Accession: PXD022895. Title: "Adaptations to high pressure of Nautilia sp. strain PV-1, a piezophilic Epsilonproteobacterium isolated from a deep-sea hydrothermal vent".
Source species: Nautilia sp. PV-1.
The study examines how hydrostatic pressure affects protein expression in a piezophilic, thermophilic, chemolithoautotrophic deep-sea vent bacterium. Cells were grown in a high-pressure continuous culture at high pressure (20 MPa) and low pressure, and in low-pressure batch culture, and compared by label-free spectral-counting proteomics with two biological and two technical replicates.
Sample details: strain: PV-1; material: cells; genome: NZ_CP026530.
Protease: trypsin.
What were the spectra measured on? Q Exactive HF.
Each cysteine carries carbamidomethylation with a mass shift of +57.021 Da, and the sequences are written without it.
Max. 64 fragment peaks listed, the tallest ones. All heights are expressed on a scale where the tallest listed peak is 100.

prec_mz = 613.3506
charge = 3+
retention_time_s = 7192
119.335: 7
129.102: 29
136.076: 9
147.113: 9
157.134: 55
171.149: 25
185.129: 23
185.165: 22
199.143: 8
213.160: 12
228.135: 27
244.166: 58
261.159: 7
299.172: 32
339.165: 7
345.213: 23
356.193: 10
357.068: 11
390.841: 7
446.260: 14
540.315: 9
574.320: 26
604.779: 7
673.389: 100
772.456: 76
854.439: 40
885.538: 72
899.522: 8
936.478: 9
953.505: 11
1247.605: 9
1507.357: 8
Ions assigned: 147.113 = y1, 244.166 = y2, 345.213 = y3, 446.260 = y4, 574.320 = y5, 673.389 = y6, 772.456 = y7, 885.538 = y8, 185.129 = b2, 299.172 = b3, 540.315 = b5, 854.439 = b8, 953.505 = b9, 129.102 = y1-H2O, 936.478 = b9-NH3, 157.134 = a2, 171.149 = int. VV-CO, 185.165 = int. VL-CO, 199.143 = int. VV, 213.160 = int. VL, 228.135 = int. LN, 356.193 = int. NLQ
Proposed sequence: ALNLQEQGVLVVQTTPK (99%)
PTMs: none
Monoisotopic mass: 1837.0309 Da
Mass error: -0.5 ppm
Explained intensity: 90%
Cleavages seen: 12 of 16
Protein: Large ribosomal subunit protein uL23 (rplW, B9L6N1)
Location: 16-32
Precursor neutral mass: 1837.030 Da